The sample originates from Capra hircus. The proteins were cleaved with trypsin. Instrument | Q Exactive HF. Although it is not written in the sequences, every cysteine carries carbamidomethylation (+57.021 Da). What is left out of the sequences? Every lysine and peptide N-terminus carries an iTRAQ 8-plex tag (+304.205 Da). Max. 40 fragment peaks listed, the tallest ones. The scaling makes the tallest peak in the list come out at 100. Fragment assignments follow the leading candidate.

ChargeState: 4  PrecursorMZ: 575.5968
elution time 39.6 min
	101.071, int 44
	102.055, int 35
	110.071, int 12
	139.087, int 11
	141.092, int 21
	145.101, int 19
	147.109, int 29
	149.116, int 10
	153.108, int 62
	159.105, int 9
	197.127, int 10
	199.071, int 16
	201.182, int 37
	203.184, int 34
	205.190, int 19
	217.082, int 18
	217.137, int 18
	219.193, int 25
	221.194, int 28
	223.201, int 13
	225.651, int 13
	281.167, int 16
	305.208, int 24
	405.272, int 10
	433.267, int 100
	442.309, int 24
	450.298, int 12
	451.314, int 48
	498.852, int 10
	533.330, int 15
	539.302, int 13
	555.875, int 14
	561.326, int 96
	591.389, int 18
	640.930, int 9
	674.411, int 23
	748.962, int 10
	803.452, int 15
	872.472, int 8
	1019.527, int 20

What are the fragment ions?
451.314 y1 +K, 442.309 y2 2+ +K, 498.852 y3 2+ +L, 555.875 y4 2+ +N, 591.389 y5 2+ +A, 640.930 y6 2+ +V, 748.962 y8 2+ +SE, 433.267 b1 +Q, 561.326 b2 +Q, 674.411 b3 +I, 803.452 b4 +E, 1019.527 b6 +SE, 872.472 b5-H2O, 405.272 a1, 533.330 a2, 199.071 int. ES-H2O, 217.082 int. ES, 101.071 imm(Q), 102.055 imm(E), 305.208 tag ion

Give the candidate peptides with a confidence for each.
QQIESEVANLKK - almost certain, 99%

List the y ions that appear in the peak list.
y1, y2, y3, y4, y5, y6 and y8.

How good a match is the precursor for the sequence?
Calc. m/z 575.5992, error -4.1 ppm.

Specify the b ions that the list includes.
b1, b2, b3, b4 and b6.

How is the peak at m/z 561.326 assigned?
m/z 561.326 = b2; the first 2 residues (QQ), charge 1+.